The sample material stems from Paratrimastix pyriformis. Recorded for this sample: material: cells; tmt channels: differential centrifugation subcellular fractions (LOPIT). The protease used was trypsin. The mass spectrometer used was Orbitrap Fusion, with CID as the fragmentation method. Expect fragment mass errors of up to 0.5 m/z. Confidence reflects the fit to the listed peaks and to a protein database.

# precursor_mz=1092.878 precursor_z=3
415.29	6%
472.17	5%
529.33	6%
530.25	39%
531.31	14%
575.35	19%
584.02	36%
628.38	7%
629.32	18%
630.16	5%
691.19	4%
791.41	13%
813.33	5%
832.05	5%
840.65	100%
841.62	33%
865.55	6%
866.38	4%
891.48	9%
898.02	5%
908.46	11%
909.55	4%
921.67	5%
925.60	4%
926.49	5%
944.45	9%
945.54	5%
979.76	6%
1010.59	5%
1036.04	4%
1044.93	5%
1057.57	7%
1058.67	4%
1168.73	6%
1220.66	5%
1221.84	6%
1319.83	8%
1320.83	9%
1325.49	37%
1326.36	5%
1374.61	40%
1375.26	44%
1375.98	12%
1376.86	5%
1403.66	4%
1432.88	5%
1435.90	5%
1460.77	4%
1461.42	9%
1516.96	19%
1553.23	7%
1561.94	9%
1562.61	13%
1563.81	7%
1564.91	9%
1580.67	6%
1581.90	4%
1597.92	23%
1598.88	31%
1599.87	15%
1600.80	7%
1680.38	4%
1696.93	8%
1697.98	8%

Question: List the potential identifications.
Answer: (+229.16)-QGDVPSMIYVYDVPAMDQIPAERPEAR
P(correct): 99%

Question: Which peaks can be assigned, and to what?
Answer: 415.29 b2, 472.17 y4, 530.25 b3, 531.31 b3 isotope, 584.02 y10^2, 628.38 y5, 629.32 b4, 630.16 b4 isotope, 813.33 b6, 840.65 y15^2, 908.46 y8-NH3, 909.55 y8-NH3 isotope, 925.60 y8, 926.49 b7-H2O, 944.45 b7, 945.54 b7 isotope, 1057.57 b8, 1058.67 b8 isotope, 1220.66 b9, 1325.49 b22^2, 1374.61 y24^2, 1597.92 b12, 1696.93 b13, 1697.98 b13 isotope

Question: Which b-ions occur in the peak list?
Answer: b2, b3, b4, b6, b7, b8, b9, b12, b13 and b22.

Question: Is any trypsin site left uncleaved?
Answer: Zero.